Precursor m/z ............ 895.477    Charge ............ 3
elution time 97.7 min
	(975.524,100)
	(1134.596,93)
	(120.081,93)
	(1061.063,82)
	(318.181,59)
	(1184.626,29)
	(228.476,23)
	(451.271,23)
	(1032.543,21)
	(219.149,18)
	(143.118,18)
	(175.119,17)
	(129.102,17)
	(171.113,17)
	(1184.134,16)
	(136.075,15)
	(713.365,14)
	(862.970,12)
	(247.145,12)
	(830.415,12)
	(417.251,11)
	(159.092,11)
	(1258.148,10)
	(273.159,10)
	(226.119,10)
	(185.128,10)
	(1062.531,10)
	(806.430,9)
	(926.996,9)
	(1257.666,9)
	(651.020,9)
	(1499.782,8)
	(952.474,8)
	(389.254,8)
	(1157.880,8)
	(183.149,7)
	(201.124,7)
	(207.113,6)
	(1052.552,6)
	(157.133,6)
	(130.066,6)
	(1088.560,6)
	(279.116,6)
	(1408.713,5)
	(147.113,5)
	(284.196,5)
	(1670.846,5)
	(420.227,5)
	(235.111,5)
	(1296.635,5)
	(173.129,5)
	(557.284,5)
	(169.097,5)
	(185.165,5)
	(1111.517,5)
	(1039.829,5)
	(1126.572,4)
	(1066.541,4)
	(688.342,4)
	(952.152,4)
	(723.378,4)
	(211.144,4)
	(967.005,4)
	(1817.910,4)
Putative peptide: GIFVFGNPQLSVIALGSRDFDIYR
Probability correct: 0.99
Share of listed intensity explained: 77%
Cleavages seen: 12 of 23
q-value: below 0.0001
Species: Homo sapiens
Neutral mass: 2683.409 Da
Stretches of unproven order: G1-I2, S11-D19, F20-D21, I22-Y23
Peak labels:
- y17²⁺, 975.524
- y20²⁺, 1134.596
- immonium F, 120.081
- y19²⁺, 1061.063
- b3, 318.181
- y21²⁺ isotope, 1184.626
- y3, 451.271
- y18²⁺, 1032.543
- int. FV-CO, 219.149
- a2, 143.118
- y1, 175.119
- b2, 171.113
- y21²⁺, 1184.134
- immonium Y, 136.075
- y5, 713.365
- y15²⁺, 862.970
- int. FV, 247.145
- b4, 417.251
- int. PQ, 226.119
- int. IA, 185.128
- y14²⁺, 806.430
- y16²⁺, 926.996
- y22²⁺, 1257.666
- a4, 389.254
- int. LS, 201.124
- y19-NH3²⁺, 1052.552
- int. IA-CO, 157.133
- y12-NH3, 1408.713
- int. VIA, 284.196
- int. LS-CO, 173.129
- y9-NH3, 1111.517
- y17-NH3²⁺, 967.005

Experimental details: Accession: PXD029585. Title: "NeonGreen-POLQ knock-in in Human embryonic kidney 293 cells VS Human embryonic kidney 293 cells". organism=Homo sapiens. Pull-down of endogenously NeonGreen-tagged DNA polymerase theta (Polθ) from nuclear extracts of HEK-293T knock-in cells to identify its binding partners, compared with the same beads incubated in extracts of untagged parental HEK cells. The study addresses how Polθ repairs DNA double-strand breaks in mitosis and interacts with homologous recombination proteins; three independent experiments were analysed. The sample: strain: HEK-293T; material: nuclear extract; extract: mNeonGreen-Trap immunoprecipitation. The sample was digested using trypsin. How were the spectra acquired? On Orbitrap Exploris 480, using HCD.